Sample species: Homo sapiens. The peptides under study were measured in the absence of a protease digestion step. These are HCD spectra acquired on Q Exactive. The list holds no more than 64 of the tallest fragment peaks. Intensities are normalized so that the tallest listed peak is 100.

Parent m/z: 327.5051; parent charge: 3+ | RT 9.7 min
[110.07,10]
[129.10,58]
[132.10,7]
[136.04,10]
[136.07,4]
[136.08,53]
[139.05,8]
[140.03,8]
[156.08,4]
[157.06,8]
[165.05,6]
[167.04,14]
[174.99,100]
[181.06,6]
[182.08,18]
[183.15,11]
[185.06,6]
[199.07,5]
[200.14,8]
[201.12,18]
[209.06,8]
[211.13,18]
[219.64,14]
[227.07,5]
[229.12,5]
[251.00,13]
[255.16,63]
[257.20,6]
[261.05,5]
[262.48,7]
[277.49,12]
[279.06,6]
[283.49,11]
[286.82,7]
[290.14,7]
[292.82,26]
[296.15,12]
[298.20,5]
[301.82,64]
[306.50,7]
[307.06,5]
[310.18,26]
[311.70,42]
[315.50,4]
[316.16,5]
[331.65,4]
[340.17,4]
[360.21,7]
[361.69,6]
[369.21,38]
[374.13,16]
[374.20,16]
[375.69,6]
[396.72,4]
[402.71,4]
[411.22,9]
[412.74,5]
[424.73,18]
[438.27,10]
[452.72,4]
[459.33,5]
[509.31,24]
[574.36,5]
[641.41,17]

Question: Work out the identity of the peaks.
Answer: 182.08: y1, 310.18: y2, 438.27: y3, 219.64: y3²⁺, 509.31: y4, 255.16: y4²⁺, 311.70: y5²⁺, 369.21: y6²⁺, 211.13: y3-NH3²⁺, 360.21: y6-H2O²⁺, 424.73: y7-H2O²⁺, 227.07: b2-NH3, 136.08: Imm-Y

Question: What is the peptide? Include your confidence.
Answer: {"NEDLAKKY": "firm"}

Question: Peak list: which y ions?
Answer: y1, y2, y3, y4, y5 and y6.